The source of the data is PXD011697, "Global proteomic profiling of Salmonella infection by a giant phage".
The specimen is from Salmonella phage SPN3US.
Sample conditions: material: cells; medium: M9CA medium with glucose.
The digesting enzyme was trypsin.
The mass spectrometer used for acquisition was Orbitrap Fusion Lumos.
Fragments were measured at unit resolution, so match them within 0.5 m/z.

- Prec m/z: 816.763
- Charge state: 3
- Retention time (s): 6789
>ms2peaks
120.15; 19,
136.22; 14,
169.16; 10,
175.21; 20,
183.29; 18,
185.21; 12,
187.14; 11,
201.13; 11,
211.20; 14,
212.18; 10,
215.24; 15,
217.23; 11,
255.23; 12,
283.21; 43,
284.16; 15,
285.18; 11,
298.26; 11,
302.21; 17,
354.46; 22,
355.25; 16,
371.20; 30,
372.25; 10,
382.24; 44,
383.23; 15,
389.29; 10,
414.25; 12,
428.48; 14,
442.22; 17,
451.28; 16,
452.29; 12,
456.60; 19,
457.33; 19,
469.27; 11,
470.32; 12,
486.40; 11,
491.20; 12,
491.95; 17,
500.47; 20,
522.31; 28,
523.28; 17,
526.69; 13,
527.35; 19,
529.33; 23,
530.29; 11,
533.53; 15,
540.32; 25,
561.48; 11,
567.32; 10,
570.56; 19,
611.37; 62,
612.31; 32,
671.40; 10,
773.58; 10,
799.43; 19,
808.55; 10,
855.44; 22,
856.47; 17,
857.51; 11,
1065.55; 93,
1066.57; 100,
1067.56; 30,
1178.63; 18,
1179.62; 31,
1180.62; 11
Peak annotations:
y1 +R	175.21
y3 +YI	451.28
y8	1065.55
y8^2	533.53
y9 +L	1178.63
b3 +[+26.0157]-QGA	283.21
b4 +V	382.24
b5 +S	469.27
b6 +A	540.32
b7 +A	611.37
b11^2	500.47
b6-H2O	522.31
b13-H2O^2	570.56
a3	255.23
y6^2 or b9^2	428.48
y6 or b9	855.44
immonium F	120.15
immonium Y	136.22
b4 13C	383.23
b7 13C	612.31
Candidate: [+26.0157]-QGAVSAAPFGSASILPISWMYIR
Posterior probability: 90%
Other possibilities: none
Mods: an acetaldehyde adduct on the N-terminus
Theoretical neutral mass: 2447.2671 Da
Share of listed intensity explained: 42%
Backbone bonds with an ion: 10 of 22
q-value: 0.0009
Residues whose order the peaks leave open: Q1-A3, P8-S11, A12-I14, P16-M20, Y21-I22